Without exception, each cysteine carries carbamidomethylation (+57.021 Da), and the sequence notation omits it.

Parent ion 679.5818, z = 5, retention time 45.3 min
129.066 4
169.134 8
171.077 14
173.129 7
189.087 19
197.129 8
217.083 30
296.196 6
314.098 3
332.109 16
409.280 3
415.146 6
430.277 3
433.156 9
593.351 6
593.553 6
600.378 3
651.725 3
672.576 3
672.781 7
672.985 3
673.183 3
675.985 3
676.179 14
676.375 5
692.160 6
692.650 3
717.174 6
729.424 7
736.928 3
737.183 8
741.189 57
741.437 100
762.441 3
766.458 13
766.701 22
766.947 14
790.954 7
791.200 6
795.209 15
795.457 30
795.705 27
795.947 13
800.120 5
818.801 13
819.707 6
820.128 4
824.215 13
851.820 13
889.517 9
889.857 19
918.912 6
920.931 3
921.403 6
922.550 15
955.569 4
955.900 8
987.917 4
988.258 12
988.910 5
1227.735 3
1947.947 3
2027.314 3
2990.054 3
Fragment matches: 430.277 is y4 | 600.378 is y6 | 729.424 is y7 | 651.725 is y17 3+ | 818.801 is y22 3+ | 851.820 is y23 3+ | 889.517 is y24 3+ | 922.550 is y25 3+ | 955.569 is y26 3+ | 987.917 is y27 3+ | 217.083 is b2 | 332.109 is b3 | 433.156 is b4 | 314.098 is b3-H2O | 415.146 is b4-H2O | 189.087 is a2 | 675.985 is parent-H2O 5+ | 676.179 is parent-NH3 5+ | 296.196 is internal PVV | 409.280 is internal PVVL | 676.375 is parent-NH3 5+ M+1 | 889.857 is y24 3+ M+1 | 955.900 is y26 3+ M+1 | 988.258 is y27 3+ M+1
Rank 1: TDDTPVVLVGNKSDLKQLRQVTKEEGLALAR
Match probability: 90%
Mods: none
Intensity explained: 33%
Backbone bonds with an ion: 12 of 30
Protein: GTP-binding protein Rit1 (RIT1, Q92963)
Protein positions: 124-154
Residues whose order the peaks leave open: T1-D2, G10-D14, L15-E24, G26-L27, A28-R31

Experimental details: Source organism: Homo sapiens. Proteins were subjected to digestion with trypsin. The fragmentation method was HCD.